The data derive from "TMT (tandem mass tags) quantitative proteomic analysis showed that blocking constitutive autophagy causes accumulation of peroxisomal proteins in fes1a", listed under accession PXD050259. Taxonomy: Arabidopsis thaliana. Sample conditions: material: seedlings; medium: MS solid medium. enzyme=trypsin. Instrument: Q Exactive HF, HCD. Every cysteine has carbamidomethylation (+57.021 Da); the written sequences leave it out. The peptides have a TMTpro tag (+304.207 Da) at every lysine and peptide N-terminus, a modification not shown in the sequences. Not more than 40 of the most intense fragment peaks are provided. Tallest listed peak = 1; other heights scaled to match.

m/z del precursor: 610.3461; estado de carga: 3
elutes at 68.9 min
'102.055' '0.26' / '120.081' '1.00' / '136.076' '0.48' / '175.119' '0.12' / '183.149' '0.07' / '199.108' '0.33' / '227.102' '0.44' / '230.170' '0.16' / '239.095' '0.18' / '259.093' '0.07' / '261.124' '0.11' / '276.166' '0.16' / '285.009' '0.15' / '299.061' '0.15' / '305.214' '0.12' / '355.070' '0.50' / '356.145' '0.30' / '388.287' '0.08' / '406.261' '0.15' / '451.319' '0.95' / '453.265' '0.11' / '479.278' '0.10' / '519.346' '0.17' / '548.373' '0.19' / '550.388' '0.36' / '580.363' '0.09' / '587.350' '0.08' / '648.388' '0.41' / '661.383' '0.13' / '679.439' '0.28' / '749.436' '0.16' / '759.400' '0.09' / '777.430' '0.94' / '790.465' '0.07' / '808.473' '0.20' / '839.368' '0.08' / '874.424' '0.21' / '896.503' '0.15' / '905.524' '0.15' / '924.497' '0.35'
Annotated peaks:
mz,ion
451.32,y_1
550.39,y_2
808.47,y_4
905.52,y_5
453.27,y_5 2+
406.26,b_1
519.35,b_2
648.39,b_3
777.43,b_4
924.50,b_5
790.47,y_4-H2O
749.44,a_4
896.50,a_5
199.11,int. PE-CO
227.10,int. PE
259.09,int. EE
356.15,int. PEE
102.06,immonium E
120.08,immonium F
305.21,intact tag
Possible peptides:
* TLEEFPEEVK [confident]
PTMs: only the fixed ones
Formula: C71[13C]14H135N13[15N]4O26
Error: +2.7 ppm
Intensity explained: 66%
Bond coverage: 8 of 9
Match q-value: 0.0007
Protein match: Thioredoxin-like protein Clot (At5g42850, Q9FMN4)
Protein positions: 61-70
Taxon: Arabidopsis thaliana
Observed mass: 1828.016 Da
Residues whose order the peaks leave open: none